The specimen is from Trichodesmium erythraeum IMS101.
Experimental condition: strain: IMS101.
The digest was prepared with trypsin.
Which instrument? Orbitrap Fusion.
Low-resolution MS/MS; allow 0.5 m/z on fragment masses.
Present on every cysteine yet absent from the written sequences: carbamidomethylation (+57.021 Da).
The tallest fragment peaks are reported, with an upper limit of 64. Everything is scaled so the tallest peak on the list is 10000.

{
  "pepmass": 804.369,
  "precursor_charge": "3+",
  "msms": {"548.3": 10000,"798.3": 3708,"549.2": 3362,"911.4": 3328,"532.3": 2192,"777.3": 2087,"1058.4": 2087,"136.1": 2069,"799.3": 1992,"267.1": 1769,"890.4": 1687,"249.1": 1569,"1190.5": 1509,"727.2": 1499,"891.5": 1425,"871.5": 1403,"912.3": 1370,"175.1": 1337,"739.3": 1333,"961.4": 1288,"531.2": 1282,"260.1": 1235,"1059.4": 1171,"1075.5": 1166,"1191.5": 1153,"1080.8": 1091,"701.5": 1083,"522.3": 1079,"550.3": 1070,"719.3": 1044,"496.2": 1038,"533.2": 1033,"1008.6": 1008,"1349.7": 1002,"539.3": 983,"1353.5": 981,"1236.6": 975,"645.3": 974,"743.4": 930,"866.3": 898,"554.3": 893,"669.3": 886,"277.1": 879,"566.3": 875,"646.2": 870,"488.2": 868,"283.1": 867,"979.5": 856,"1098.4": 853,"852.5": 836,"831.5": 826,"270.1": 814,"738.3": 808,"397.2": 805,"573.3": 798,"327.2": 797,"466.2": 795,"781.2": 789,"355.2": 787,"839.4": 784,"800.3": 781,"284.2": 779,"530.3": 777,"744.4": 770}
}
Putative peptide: HEPGTFEIFYDNALNDPFER
Conf.: high, 99%
Could also be: nothing close
Monoisotopic mass: 2410.0866 Da; Intensity explained: 54%; Bond coverage: 12 of 19; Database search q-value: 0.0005; From protein: Putative signal transduction protein with Nacht domain (Tery_2632, Q111J7); Organism: Trichodesmium erythraeum
Fragment assignments:
y1: 175.1
y4: 548.3
y6: 777.3
y7: 890.4
y8: 961.4
y9: 1075.5
y10: 1190.5
y11: 1353.5
b2: 267.1
b5: 522.3
b7: 798.3
b8: 911.4
b9: 1058.4
y4-H2O: 530.3
y4-NH3: 531.2
y5-H2O: 645.3
b2-H2O: 249.1
immonium Y: 136.1
y4 iso1: 549.2
b7 iso1: 799.3
b8 iso1: 912.3
b9 iso1: 1059.4
y10 iso1: 1191.5